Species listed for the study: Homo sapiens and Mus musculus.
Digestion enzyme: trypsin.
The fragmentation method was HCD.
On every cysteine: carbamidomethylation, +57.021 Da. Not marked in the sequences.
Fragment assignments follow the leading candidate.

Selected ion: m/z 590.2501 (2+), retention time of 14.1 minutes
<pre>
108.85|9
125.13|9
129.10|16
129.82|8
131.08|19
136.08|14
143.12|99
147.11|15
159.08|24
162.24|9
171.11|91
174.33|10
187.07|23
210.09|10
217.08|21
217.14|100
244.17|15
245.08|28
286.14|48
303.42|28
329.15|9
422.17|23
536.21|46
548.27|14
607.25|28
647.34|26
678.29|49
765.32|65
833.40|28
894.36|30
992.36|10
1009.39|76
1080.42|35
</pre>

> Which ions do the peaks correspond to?
129.10: y1-H2O+, 131.08: internal-SA-CO, 143.12: a2+, 147.11: y1+, 159.08: internal-SA, 171.11: b2+, 187.07: internal-AD, 217.08: internal-ES, 245.08: internal-DE, 286.14: b3+, 422.17: y3+, 536.21: y4+, 607.25: y5+, 678.29: y6+, 765.32: y7+, 894.36: y8+, 992.36: y9-NH3+, 1009.39: y9+, 1080.42: y10+

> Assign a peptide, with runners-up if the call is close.
1) VADESAANCDK - 99%

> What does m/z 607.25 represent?
What appears at m/z 607.25 is y5+, namely the last 5 residues (ANCDK), charge 1+.

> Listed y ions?
y1, y3, y4, y5, y6, y7, y8, y9 and y10.

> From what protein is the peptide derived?
Albumin (Alb, P07724, Mus musculus), residues 78 to 88.